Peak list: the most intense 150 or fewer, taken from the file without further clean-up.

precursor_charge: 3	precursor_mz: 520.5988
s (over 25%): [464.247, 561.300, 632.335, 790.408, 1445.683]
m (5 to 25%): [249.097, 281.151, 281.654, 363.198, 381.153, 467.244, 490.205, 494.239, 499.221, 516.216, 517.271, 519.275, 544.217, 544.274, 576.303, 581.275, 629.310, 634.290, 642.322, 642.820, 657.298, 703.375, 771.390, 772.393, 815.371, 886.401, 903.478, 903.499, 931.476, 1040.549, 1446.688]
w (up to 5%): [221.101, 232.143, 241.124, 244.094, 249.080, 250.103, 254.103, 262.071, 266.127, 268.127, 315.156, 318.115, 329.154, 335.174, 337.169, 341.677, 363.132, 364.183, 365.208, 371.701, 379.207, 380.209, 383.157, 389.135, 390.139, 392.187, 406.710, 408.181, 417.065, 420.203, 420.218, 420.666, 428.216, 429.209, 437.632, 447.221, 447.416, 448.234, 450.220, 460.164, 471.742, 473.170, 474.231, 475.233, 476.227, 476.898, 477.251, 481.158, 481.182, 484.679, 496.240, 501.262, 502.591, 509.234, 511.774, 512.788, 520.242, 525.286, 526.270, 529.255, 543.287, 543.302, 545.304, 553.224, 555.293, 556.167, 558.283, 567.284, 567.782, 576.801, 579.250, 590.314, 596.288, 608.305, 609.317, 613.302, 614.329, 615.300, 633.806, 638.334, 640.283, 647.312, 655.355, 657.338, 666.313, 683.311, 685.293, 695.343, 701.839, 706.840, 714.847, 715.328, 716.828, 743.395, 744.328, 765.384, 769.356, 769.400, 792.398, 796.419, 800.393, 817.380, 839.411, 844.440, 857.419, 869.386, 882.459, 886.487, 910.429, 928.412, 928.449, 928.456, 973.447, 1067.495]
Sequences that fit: {"LYDQHLSAAPTSTR": 0.99}
Modified residues: none; Formula: C67H106N20O23; Calculated mass: 1558.7740 Da; Precursor mass error: +0.4 ppm; Matched intensity: 53%; Source protein: Citrate lyase beta chain/citryl-CoA lyase subunit (CCNA_03774, A0A0H3CCF9); Protein positions: 109-122; Measured neutral mass: 1558.775 Da; Order not shown by the fragments: L1-Y2, S12-R14
Identified fragments: y3 +STR (363.198); y4 +T (464.247); y5 +P (561.300); y5^2 (281.151); y6 +A (632.335); y7 +A (703.375); y8 +S (790.408); y9 +L (903.499); y10 +H (1040.549); y12^2 +DQ (642.322); b3 +LYD (392.187); b5 +QH (657.298); b5^2 (329.154); b7 +LS (857.419); b7^2 (429.209); b8 +A (928.449); y4-NH3 (447.221); y5-H2O (543.287); y5-NH3 (544.274); y6-H2O (614.329); y10-H2O^2 (511.774); y11-NH3^2 (576.303); y13-H2O^2 (714.847); b5-NH3 (640.283); b7-H2O (839.411); b7-H2O^2 (420.203); b12-H2O^2 (633.806); a3 (364.183); int DQ (244.094); int QH (266.127); int QHL (379.207); int DQH (381.153); int DQHL (494.239); int YDQH (544.217); int QHL isotope (380.209); y11-NH3^2 isotope (576.801); y12^2 isotope (642.820)

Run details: The material is from Caulobacter vibrioides NA1000. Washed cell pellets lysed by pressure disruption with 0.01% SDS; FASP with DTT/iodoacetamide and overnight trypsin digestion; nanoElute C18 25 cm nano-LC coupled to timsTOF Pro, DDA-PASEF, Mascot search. Conditions of this sample: strain: NA1000; material: whole cells. Proteins were cut into peptides with trypsin. These spectra were measured on timsTOF Pro.